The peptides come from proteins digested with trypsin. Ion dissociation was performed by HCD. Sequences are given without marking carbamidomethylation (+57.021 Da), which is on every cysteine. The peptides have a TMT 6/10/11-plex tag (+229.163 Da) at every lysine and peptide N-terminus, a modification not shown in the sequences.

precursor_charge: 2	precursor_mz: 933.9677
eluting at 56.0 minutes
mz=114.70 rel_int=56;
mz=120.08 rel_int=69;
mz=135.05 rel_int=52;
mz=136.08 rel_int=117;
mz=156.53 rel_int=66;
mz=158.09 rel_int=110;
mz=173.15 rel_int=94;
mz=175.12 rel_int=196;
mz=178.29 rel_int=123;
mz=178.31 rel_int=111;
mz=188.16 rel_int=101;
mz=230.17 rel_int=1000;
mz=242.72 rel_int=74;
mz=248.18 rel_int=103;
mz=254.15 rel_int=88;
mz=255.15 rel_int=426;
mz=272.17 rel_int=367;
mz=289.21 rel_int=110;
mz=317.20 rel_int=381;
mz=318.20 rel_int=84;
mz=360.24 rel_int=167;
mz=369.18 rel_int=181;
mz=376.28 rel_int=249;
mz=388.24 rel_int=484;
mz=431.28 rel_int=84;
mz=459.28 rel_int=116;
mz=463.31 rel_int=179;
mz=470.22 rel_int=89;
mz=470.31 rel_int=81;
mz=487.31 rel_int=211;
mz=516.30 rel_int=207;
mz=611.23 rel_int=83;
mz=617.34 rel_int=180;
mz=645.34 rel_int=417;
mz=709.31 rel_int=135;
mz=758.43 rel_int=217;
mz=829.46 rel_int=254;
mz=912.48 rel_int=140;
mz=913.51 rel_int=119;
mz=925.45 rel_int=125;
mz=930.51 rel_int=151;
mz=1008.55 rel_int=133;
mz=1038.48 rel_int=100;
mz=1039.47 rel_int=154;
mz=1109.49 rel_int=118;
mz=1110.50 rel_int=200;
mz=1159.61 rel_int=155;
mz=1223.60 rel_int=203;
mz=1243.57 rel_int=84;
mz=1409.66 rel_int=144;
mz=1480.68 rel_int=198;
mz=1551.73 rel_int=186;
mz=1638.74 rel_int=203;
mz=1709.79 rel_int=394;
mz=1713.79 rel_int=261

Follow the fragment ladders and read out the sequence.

The neutral mass is 1865.921 Da for the 2+ precursor at m/z 933.9677.

Starting from water plus a proton (19.018), the y series reads from the C-terminus:
y1 175.12: +156.10 = R
y2 272.17: +97.05 = P
y ion 709.31: +437.14 = an unassigned stretch
y ion 1109.49: +400.18 = an unassigned stretch
Delta (MH+ - last y): 757.44 = an unassigned stretch

Reading from the N-terminal end, the b series starts at a proton (1.007):
b1 317.20: +316.19 = S with the terminal +229.16
b2 388.24: +71.04 = A
b3 459.28: +71.04 = A
b4 516.30: +57.02 = G
b5 645.34: +129.04 = E
b6 758.43: +113.09 = L/I
b7 829.46: +71.03 = A
b8 930.51: +101.05 = T

b 930.51 plus y 709.31 differs from the neutral mass plus two protons by 228.12 = maybe D + L/I, or E + V; order not shown

From these steps alone: SAAGELAT(228.12 Da)(437.14 Da)PR. Leu and Ile weigh the same, so both are written L.

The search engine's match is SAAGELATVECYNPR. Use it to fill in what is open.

VE weighs 228.111, for the gap of 228.12.
C[Carbamidomethyl]YN weighs 437.137, for the gap of 437.14.
Whole peptide: calculated 1865.914 Da, measured 1865.921.

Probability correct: 99%
Marked peaks: 230.17: intact tag | 388.24: b2 | 255.15: y2-NH3 | 645.34: b5 | 317.20: b1 | 272.17: y2 | 829.46: b7 | 758.43: b6 | 516.30: b4 | 175.12: y1 | 369.18: y3-NH3 | 360.24: a2 | 930.51: b8 | 709.31: y5 | 925.45: p-NH3++ | 1109.49: y9 | 136.08: immonium Y | 459.28: b3 | 289.21: a1 | 158.09: y1-NH3 | 431.28: a3